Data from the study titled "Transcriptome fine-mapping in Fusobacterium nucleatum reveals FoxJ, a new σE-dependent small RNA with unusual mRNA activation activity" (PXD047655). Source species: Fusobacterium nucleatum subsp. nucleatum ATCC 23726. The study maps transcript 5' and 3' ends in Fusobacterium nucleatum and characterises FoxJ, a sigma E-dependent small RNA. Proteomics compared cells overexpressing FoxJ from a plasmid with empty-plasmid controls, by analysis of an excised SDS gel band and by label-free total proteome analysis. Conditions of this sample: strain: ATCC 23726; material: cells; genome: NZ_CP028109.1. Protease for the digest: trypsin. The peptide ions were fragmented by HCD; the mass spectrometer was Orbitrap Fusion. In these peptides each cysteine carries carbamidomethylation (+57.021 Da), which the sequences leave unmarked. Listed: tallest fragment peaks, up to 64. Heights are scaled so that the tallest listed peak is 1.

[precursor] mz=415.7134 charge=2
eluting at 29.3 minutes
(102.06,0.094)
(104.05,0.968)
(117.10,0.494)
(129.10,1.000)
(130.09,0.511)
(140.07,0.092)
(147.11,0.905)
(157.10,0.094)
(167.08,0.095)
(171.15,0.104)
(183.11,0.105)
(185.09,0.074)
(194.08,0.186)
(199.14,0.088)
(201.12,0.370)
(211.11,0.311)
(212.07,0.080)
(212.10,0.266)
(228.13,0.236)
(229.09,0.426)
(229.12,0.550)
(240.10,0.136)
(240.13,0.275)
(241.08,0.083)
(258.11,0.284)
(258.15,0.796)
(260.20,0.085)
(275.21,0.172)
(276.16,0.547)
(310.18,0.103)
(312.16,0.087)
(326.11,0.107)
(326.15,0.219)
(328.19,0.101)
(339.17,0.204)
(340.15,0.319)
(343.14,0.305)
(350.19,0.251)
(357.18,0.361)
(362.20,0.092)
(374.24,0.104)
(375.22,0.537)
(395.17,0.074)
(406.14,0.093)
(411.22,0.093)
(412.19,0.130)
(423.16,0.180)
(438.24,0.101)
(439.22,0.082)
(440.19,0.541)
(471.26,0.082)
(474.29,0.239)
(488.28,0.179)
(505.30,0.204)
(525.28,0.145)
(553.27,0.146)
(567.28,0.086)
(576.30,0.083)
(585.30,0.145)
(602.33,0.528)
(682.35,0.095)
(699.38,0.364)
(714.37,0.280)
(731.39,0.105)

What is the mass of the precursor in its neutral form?
Using (m/z − 1.00728) × 2, the mass is 829.412 Da.

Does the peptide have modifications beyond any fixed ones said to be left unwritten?
No reportable modification.

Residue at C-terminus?
Lysine, K.

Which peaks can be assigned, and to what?
y1 +K (147.11), y2 +I (260.20), y3 +N (374.24), y4 +N (488.28), y5 +N (602.33), y6 +P (699.38), y6(2+) (350.19), y1-18 (129.10), y1-17 (130.09), y4-17 (471.26), y5-17 (585.30), y6-17 (682.35), int. PNN (326.15), int. NNN (343.14), int. PNNN (440.19), int. PNNNI (553.27), Imm-M (104.05)

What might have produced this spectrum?
MPNNNIK (very strong)
Apparently also in the isolation window: VQEVVEK, charge 2, m/z 415.73; its peaks: b2 (228.13), y2 (276.16), b3 (357.18), y3 (375.22), y4 (474.29), y6 (731.39)